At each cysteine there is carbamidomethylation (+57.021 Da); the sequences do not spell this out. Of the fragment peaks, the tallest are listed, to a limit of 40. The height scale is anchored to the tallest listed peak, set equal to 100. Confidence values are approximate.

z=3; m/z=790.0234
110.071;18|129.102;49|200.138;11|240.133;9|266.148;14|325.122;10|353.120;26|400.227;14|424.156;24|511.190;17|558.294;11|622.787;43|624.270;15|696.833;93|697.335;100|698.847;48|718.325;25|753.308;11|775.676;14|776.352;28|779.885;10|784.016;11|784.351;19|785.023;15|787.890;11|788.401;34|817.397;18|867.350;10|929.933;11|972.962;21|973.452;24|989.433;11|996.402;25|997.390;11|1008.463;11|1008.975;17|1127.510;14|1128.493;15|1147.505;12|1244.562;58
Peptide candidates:
  [Carbamyl]-GDHASLENEKPGTGDVCSAPAGR (99%)
Modified residues: carbamylation on the N-terminus
Formula: C94H150N32O38S
Theoretical neutral mass: 2367.0510 Da
Precursor mass error: -1.1 ppm
Measured neutral mass: 2367.048 Da
Residues the ladder does not order: G1-H3, G12-T13, G14-D15, S18-A19, P20-R23
Peaks accounted for:
110.071: imm H
240.133: internal-APA
325.122: a3
353.120: b3
400.227: y4
424.156: b4
511.190: b5
558.294: y6
622.787: y13^2
624.270: b6
718.325: y7
753.308: b7
776.352: b15^2
784.016: precursor-H2O^3
784.351: precursor-NH3^3
817.397: y8
867.350: b8
972.962: y19^2
989.433: y10
996.402: b9
1008.463: y20^2
1147.505: y12
1244.562: y13

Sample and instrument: The biological source of the sample is Homo sapiens. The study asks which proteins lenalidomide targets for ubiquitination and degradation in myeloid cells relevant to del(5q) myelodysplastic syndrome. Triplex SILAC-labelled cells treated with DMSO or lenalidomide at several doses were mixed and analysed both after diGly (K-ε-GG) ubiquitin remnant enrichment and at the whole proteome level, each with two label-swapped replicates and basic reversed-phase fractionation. Digestion of the proteins employed trypsin. For these spectra the fragmentation method was HCD.